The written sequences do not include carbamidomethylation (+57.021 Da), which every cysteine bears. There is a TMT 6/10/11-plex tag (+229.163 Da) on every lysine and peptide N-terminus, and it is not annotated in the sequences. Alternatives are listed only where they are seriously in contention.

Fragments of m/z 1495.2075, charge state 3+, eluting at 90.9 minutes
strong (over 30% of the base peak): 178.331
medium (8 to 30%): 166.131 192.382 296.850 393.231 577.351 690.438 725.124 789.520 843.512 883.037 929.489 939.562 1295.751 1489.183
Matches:
1. YIAIVSTTVETKEPEKEIRPALELLEPIEQK | 90%
Molecular formula: C193[13C]16H348N42[15N]4O60; Error: -0.1 ppm; Protein: Rab GDP dissociation inhibitor beta (GDI2, P50395); Residues the ladder does not order: I2-A3, S6-K12, P14-E17, I18-E26, P27-K31
Peak annotations: b1 (393.231), b3 (577.351), b4 (690.438), b5 (789.520), y5 (843.512), b12 2+ (883.037), y14 2+ (939.562), y18 2+ (1295.751), p-H2O 3+ (1489.183)

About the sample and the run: Species of origin: Homo sapiens. Digestion protease: trypsin. Mass spectrometer Orbitrap Fusion Lumos, fragmentation HCD.